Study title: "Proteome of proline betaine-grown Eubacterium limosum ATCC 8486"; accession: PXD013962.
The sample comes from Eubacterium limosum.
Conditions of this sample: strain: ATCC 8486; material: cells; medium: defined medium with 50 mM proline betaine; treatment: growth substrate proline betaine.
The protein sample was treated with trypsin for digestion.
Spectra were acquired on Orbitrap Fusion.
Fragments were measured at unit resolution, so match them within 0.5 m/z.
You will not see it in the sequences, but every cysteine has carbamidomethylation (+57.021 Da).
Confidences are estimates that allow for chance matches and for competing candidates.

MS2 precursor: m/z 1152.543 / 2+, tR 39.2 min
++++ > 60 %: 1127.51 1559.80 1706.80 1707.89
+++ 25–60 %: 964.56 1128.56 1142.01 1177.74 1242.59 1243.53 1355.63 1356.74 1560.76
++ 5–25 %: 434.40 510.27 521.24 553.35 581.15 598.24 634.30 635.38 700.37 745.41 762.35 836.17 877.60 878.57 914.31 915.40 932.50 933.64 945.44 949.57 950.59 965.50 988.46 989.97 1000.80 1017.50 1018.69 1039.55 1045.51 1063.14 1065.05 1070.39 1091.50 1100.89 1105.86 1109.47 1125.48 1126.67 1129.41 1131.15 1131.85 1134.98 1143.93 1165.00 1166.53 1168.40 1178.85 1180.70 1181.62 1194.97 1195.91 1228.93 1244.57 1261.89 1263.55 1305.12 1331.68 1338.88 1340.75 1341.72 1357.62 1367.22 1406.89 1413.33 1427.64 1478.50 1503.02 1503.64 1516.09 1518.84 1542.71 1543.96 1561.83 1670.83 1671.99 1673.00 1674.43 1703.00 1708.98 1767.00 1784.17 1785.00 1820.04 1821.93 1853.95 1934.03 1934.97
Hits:
1. IGAENIFGFLDYSDQISGSDR [very high]
PTMs: none | Molecular formula: C101H150N26O36 | Monoisotopic mass: 2303.0706 Da | Cleavages seen: 13 of 20 | Protein: Carbon monoxide dehydrogenase (B2M23_08405, A0AAC9W347) | Organism: Eubacterium limosum | Neutral mass: 2303.071 Da | Order taken from the database: I1-E4, G8-F9, G18-R21
Assigned peaks: y4 at 434.40 | y5 at 521.24 | y6 at 634.30 | y7 at 762.35 | y8 at 877.60 | y9 at 964.56 | y10 at 1127.51 | y11 at 1242.59 | y12 at 1355.63 | y14 at 1559.80 | y15 at 1706.80 | y16 at 1820.04 | y17 at 1934.03 | b6 at 598.24 | b7 at 745.41 | b9 at 949.57 | b11 at 1177.74 | b12 at 1340.75 | b13 at 1427.64 | b14 at 1542.71 | b15 at 1670.83 | y10-H2O at 1109.47 | b6-NH3 at 581.15 | b9-NH3 at 932.50 | b10-NH3 at 1045.51 | b16-NH3 at 1767.00 | b17-NH3 at 1853.95 | precursor-H2O++ at 1143.93 | y8 iso1 at 878.57 | b9-NH3 iso1 at 933.64 | y9 iso1 at 965.50 | y10 iso1 at 1128.56 | b11 iso1 at 1178.85 | y11 iso1 at 1243.53 | b12 iso1 at 1341.72 | y12 iso1 at 1356.74 | y14 iso1 at 1560.76 | b15 iso1 at 1671.99 | y15 iso1 at 1707.89